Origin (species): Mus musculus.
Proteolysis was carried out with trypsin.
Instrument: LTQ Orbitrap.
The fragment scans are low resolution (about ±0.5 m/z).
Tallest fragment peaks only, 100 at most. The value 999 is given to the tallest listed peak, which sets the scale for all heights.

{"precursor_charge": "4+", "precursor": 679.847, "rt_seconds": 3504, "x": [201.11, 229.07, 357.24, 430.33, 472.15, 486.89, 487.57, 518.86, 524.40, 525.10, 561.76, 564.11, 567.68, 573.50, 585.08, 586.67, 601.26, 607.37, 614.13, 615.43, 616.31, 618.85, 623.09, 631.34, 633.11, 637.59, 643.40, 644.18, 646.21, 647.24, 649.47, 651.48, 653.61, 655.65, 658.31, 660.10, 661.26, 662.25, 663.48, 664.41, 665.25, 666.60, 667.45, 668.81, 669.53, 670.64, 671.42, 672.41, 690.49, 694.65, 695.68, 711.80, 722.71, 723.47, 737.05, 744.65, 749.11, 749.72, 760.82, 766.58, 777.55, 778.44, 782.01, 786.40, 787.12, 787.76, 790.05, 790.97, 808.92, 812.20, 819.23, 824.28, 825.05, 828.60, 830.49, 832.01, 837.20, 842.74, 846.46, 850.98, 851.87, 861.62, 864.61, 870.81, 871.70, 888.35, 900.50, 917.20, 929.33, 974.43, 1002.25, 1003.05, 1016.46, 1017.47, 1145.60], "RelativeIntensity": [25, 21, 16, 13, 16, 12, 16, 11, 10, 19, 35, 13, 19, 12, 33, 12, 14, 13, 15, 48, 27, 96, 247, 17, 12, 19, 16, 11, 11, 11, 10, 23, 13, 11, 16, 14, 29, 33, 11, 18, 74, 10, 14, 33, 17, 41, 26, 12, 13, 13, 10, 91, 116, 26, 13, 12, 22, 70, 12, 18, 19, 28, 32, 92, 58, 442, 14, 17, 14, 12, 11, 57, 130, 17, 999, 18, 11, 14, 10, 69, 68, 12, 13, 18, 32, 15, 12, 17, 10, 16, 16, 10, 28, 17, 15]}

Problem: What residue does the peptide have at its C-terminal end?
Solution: K, that is, lysine.

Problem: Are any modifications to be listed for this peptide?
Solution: Yes. The peptide carries the following: oxidation on M15.

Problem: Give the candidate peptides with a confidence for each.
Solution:
#1 DIQDLKFGVEQDVDM(ox)VFASFIRK: 0.99

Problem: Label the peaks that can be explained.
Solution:
| m/z | ion |
|---|---|
| 615.43 | y10^2 |
| 722.71 | y12^2 |
| 786.40 | y13^2 |
| 850.98 | y14^2 |
| 668.81 | y17^3 |
| 711.80 | y18^3 |
| 749.11 | y19^3 |
| 787.76 | y20^3 |
| 830.49 | y21^3 |
| 229.07 | b2 |
| 1016.46 | b9 |
| 201.11 | a2 |
| 1017.47 | b9 M+1 |

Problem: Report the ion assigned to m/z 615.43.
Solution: m/z 615.43 represents y10^2, namely the last 10 residues (DMVFASFIRK), charge 2+.

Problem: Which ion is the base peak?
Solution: Peak m/z 830.49 -> y21^3: the last 21 residues (QDLKFGVEQDVDMVFASFIRK), charge 3+.